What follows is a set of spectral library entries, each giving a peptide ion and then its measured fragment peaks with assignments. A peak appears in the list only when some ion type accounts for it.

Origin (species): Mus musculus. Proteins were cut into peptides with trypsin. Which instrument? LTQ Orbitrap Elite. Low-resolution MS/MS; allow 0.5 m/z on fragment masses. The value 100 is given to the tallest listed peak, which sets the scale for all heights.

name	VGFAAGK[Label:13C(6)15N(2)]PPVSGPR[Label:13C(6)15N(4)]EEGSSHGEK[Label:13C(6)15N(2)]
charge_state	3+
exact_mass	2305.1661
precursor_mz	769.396
347.13 4 a4
446.22 2 b5
556.71 5 y16^3
639.42 2 b7
668.53 9 y20^3
709.13 9 y7
736.47 15 b8 or y22^3
825.60 15 y16-H2O^2
834.57 100 y16^2
902.66 8 y17^2
931.20 37 y18^2
966.77 20 y19^2
1002.22 6 y20^2
END
Posterior probability: 0.99

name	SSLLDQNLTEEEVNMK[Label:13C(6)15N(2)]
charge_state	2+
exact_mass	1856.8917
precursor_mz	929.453
628.44 27 y5
886.50 45 y7
987.51 100 y8
988.35 45 y8 iso1
1100.63 83 y9
1214.53 50 y10
1342.62 85 y11
1457.74 56 y12
1458.88 35 y12 iso1
END
Posterior probability: 0.99